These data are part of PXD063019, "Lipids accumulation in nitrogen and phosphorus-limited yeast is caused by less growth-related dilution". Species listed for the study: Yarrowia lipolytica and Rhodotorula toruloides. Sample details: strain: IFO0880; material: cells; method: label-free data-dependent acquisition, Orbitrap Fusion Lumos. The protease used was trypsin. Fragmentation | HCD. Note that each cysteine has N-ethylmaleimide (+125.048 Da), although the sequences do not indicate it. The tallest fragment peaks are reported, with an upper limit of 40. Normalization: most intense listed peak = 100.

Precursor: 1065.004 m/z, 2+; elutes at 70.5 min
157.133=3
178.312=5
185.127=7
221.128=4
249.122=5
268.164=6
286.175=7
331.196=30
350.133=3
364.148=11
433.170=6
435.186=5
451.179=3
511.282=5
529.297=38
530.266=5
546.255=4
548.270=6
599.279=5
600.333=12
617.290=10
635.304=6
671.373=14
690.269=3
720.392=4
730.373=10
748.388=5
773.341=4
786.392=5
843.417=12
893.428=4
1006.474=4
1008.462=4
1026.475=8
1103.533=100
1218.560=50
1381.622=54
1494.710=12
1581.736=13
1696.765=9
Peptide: LATFDSLYDPYGDAAPTPSK [near certain]
Molecular formula: C97H141N21O33
Monoisotopic mass: 2128.0001 Da
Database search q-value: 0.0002
Protein's organism: Rhodotorula toruloides
Order not fixed by the main ion series: P16-T17, P18-K20
Assignments:
157.133=3 [a2]
178.312=5 [n/a]
185.127=7 [b2]
221.128=4 [internal TF-CO]
249.122=5 [internal TF]
268.164=6 [b3-H2O]
286.175=7 [b3]
331.196=30 [y3]
350.133=3 [internal FDS]
364.148=11 [internal TFD]
433.170=6 [internal DPYG]
435.186=5 [internal ATFD]
451.179=3 [internal TFDS]
511.282=5 [y5-H2O]
529.297=38 [y5]
530.266=5 [n/a]
546.255=4 [n/a]
548.270=6 [b5]
599.279=5 [n/a]
600.333=12 [y6]
617.290=10 [b6-H2O]
635.304=6 [b6]
671.373=14 [y7]
690.269=3 [n/a]
720.392=4 [a7]
730.373=10 [b7-H2O]
748.388=5 [b7]
773.341=4 [n/a]
786.392=5 [y8]
843.417=12 [y9]
893.428=4 [n/a]
1006.474=4 [y10]
1008.462=4 [y19++]
1026.475=8 [b9]
1103.533=100 [y11]
1218.560=50 [y12]
1381.622=54 [y13]
1494.710=12 [y14]
1581.736=13 [y15]
1696.765=9 [y16]